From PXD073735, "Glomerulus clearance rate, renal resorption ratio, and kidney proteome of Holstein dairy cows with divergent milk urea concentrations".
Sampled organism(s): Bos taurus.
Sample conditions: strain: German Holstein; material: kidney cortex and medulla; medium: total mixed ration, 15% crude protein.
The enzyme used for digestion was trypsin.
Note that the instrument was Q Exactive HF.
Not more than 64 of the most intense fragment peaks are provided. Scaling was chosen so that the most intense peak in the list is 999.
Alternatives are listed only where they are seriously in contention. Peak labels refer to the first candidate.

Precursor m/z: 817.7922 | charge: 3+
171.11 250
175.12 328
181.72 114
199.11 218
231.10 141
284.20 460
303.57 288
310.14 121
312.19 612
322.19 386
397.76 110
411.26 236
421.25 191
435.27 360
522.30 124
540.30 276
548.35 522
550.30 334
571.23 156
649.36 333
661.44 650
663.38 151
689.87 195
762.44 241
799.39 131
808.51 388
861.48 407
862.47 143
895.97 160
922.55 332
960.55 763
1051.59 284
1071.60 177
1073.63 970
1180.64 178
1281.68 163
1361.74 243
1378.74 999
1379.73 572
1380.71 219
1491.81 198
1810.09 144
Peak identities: y1 +R = 175.12, y2 +F = 322.19, y3 +L = 435.27, y4 +L = 548.35, y5 +L = 661.44, y6 +F = 808.51, y7 +N = 922.55, y8 +E = 1051.59, y9 +E = 1180.64, y10 +T = 1281.68, y11 +P = 1378.74, y11^2 = 689.87, y12 +L = 1491.81, b2 +(fo)-IG = 199.11, b3 +I = 312.19, b4 +V = 411.26, b5 +E = 540.30, b8 +LAH = 861.48, b9 +V = 960.55, b10 +L = 1073.63, b16^2 = 895.97, b5-H2O = 522.30, a2 = 171.11, a3 = 284.20, internal-TE = 231.10, internal-PTEEN = 571.23
Best match: (fo)-IGIVELAHVLPTEENFLLLFR - 0.80
Neutral mass: 2450.355 Da